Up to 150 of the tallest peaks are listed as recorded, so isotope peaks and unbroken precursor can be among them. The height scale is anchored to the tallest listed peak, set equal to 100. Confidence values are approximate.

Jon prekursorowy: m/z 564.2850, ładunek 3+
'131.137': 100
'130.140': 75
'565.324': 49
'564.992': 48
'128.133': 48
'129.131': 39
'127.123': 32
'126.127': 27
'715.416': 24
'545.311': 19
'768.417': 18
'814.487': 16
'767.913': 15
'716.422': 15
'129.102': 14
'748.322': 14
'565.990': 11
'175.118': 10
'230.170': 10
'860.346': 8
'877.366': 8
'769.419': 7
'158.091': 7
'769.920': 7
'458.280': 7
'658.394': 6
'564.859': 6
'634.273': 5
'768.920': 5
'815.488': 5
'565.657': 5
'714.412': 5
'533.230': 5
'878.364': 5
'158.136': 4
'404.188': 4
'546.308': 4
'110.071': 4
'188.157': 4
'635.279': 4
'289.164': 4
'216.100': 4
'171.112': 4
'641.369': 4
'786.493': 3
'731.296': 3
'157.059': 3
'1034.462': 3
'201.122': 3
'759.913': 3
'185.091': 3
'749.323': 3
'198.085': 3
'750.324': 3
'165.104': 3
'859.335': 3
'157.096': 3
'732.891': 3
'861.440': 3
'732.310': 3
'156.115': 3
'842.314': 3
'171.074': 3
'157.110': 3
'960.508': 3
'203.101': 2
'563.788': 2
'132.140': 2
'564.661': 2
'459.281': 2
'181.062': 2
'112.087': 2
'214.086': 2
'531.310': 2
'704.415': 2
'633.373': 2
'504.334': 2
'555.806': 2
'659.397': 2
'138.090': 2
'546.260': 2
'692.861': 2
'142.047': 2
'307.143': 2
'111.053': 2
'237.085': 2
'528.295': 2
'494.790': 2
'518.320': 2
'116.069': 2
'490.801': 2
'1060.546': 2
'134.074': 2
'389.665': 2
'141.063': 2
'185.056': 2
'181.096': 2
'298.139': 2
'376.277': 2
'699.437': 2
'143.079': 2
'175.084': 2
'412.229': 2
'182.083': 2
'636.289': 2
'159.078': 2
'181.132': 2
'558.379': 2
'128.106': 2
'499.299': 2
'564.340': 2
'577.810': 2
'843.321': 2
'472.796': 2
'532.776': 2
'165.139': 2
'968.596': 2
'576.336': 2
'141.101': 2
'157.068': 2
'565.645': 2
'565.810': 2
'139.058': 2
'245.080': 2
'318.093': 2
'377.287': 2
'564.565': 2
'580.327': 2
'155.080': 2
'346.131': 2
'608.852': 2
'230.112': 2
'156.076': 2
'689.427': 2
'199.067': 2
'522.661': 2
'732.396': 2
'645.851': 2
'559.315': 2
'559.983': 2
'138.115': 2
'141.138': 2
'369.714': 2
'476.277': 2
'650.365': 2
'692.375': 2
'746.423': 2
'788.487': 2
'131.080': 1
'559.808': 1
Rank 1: (tmt)-LDSIGVENTEDNR
Estimated probability: 0.99
Mods: a TMT 6/10/11-plex tag on the N-terminus; Molecular formula: C66[13C]4H116N19[15N]O28; Precursor error: -2.4 ppm; Share of listed intensity explained: 56%; Cleavages seen: 11 of 12; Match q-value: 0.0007; Protein match: fructose-bisphosphate aldolase (HaLaN_32453, A0A6A0AJL3); Location: 61-73; Neutral mass: 1689.833 Da
What each peak is:
- 131.137: reporter
- 130.140: reporter
- 128.133: reporter
- 129.131: reporter
- 127.123: reporter
- 126.127: reporter
- 715.416: b5
- 545.311: b3
- 814.487: b6
- 716.422: b5 iso1
- 748.322: y6
- 175.118: y1
- 230.170: intact tag
- 860.346: y7-17
- 877.366: y7
- 158.091: y1-17
- 458.280: b2
- 658.394: b4
- 634.273: y5
- 815.488: b6 iso1
- 533.230: y4
- 878.364: y7 iso1
- 404.188: y3
- 635.279: y5 iso1
- 289.164: y2
- 786.493: a6
- 731.296: y6-17
- 749.323: y6 iso1
- 750.324: y6 iso2
- 132.140: reporter iso1
- 459.281: b2 iso1
- 112.087: imm(R-17)
- 659.397: b4 iso1
- 636.289: y5 iso2

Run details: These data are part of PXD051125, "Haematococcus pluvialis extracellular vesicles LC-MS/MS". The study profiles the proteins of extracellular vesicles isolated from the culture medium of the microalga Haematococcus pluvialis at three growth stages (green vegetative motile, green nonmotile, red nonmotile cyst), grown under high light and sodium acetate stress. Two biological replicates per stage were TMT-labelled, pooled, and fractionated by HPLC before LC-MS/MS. Recorded for this sample: organism: Haematococcus pluvialis; material: extracellular vesicles from culture medium; treatment: high light (350 µmol/m2/s) and sodium acetate (45 mM) stress; extract: exosome protein extraction kit, tryptic peptides; method: TMT labelling, HPLC fractionation, LC-MS/MS. Proteolytic enzyme: trypsin.